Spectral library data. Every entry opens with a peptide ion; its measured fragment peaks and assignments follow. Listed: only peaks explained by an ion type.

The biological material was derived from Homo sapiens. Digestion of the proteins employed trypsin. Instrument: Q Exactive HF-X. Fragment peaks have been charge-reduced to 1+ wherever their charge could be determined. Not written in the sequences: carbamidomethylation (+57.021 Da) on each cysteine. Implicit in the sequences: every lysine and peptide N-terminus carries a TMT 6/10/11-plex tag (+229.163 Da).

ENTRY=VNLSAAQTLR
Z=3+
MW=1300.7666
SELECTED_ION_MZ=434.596
  [746.417:82] y7
  [714.437:76] b5
  [696.427:20] b5-H2O
  [686.442:30] a5
  [659.385:260] y6
  [643.399:183] b4
  [625.389:319] b4-H2O
  [615.404:29] a4
  [588.348:261] y5
  [571.319:25] y5-NH3
  [556.367:289] b3
  [528.372:188] a3
  [517.311:197] y4
  [500.283:96] y4-NH3
  [499.300:90] y4-H2O
  [443.283:1000] b2
  [415.288:79] a2
  [389.252:199] y3
  [372.225:48] y3-NH3
  [372.189:23] int(AAQT)
  [329.240:292] b1
  [301.245:104] a1
  [301.151:28] int(AQT)
  [288.204:73] y2
  [283.141:21] int(AQT-H2O)
  [271.177:59] y2-NH3
  [230.171:309] intact tag
  [230.114:27] int(QT)
  [215.140:39] int(TL)
  [212.103:39] int(QT-H2O)
  [200.104:71] int(AQ)
  [187.145:53] int(TL-CO)
  [175.119:310] y1
  [159.077:49] int(SA)
  [158.093:78] y1-NH3
  [143.082:42] int(AA)
  [115.087:47] int(AA-CO)
  [112.087:35] immonium R-NH3
  [101.071:56] immonium Q
END
Conf.: 0.99

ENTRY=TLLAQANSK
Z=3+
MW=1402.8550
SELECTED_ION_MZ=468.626
  [759.422:40] y5-NH3
  [756.484:111] b5
  [728.489:34] a5
  [648.390:164] y4
  [631.363:89] y4-NH3
  [628.425:454] b4
  [600.430:38] a4
  [577.352:289] y3
  [560.325:158] y3-NH3
  [559.342:57] y3-H2O
  [557.388:1000] b3
  [529.392:97] a3
  [463.309:344] y2
  [444.303:813] b2
  [416.308:107] a2
  [376.277:402] y1
  [331.219:257] b1
  [303.224:37] a1
  [230.171:617] intact tag
  [200.104:73] int(AQ)
  [101.071:180] immonium Q
END
Conf.: 0.99

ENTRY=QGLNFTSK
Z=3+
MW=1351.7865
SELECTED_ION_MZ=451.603
  [873.470:34] b6-NH3
  [789.448:67] b5
  [761.452:59] a5
  [711.425:35] y4
  [642.379:690] b4
  [614.384:102] a4
  [564.357:299] y3
  [546.346:25] y3-H2O
  [528.336:431] b3
  [500.341:187] a3
  [463.309:857] y2
  [445.298:27] y2-H2O
  [415.251:734] b2
  [398.224:33] b2-NH3
  [387.256:31] a2
  [376.277:373] y1
  [358.230:233] b1
  [330.235:57] a1
  [249.124:17] int(FT)
  [230.171:474] intact tag
  [221.129:26] int(FT-CO)
  [120.081:1000] immonium F
END
Conf.: 0.99

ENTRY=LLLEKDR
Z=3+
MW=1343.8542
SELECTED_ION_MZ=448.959
  [1344.865:1000] prec
  [1170.758:213] b6
  [1055.726:69] b5
  [1027.732:31] a5
  [1002.616:183] y6
  [889.533:93] y5
  [776.448:45] y4
  [759.423:35] y4-NH3
  [698.466:83] b4
  [647.405:121] y3
  [630.380:32] y3-NH3
  [602.335:42] int(EKD)
  [569.424:139] b3
  [456.339:316] b2
  [428.344:40] a2
  [343.255:394] b1
  [315.260:161] a1
  [273.120:36] y2-NH3
  [230.171:973] intact tag
  [175.119:811] y1
  [158.093:91] y1-NH3
  [157.109:29] y1-H2O
  [112.087:98] immonium R-NH3
  [102.055:96] immonium E
END
Conf.: 0.99

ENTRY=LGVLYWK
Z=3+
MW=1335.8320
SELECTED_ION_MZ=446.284
  [775.492:31] b5
  [747.498:28] a5
  [725.420:89] y3
  [612.429:374] b4
  [584.434:78] a4
  [562.356:499] y2
  [545.330:198] y2-NH3
  [499.345:847] b3
  [471.350:366] a3
  [400.276:494] b2
  [376.277:638] y1
  [372.281:18] a2
  [359.250:21] y1-NH3
  [343.255:140] b1
  [315.260:78] a1
  [230.171:314] intact tag
  [159.092:405] immonium W
  [136.076:1000] immonium Y
END
Conf.: 0.99

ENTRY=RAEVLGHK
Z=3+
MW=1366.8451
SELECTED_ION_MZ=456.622
  [1367.856:460] prec
  [855.527:105] b6
  [838.501:41] b6-NH3
  [683.440:99] y4
  [668.395:80] b4-NH3
  [586.353:288] b3
  [570.358:243] y3
  [569.326:113] b3-NH3
  [558.358:141] a3
  [513.337:252] y2
  [495.325:38] y2-H2O
  [428.269:47] b6^2
  [376.277:517] y1
  [343.214:47] b4^2
  [230.171:970] intact tag
  [112.087:37] immonium R-NH3
  [110.072:1000] immonium H
  [102.055:59] immonium E
END
Conf.: 0.99